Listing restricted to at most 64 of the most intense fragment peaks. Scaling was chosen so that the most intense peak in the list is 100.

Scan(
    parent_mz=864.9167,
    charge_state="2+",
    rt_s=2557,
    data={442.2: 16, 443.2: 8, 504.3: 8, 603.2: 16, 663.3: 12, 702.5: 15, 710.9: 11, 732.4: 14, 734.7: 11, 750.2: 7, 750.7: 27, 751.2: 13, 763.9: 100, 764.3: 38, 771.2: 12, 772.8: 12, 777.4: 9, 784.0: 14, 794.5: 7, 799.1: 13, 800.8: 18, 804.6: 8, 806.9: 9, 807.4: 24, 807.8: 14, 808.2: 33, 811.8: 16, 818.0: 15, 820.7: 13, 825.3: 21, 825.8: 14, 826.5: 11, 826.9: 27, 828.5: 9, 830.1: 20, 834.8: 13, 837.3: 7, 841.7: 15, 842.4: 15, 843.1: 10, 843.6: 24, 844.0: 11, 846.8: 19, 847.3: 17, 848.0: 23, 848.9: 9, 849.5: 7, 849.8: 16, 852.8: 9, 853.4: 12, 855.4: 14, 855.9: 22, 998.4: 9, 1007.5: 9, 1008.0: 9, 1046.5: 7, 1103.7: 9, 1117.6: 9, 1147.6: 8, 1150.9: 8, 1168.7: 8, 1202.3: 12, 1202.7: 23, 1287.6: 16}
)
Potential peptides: {"SDPNLSFEHPYPPTK": "90%"}
Elemental formula: C79H113N19O25 | Error: +1.9 ppm | Intensity explained: 20% | Backbone bonds with an ion: 4 of 14 | Protein: WD repeat-containing protein LWD1 (LWD1, Q9LPV9) | Species: Arabidopsis thaliana | Order not fixed by the main ion series: S1-D2, P3-L5, S6-H9, P10-Y11, P12-K15
Peak labels:
y4	442.2
y6	702.5
y10	1202.7
y13^2+	763.9
b11	1287.6
parent-18^2+	855.9

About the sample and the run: Sample: Arabidopsis thaliana. Recorded for this sample: strain: Col-0; material: seedlings; time: 12 days growth; extract: Strep-Tactin affinity purification of TST-AGO1 complexes. Proteins were cut into peptides with trypsin. MS instrument: Orbitrap Fusion | fragmentation: CID. Fragment tolerance: 0.5 m/z.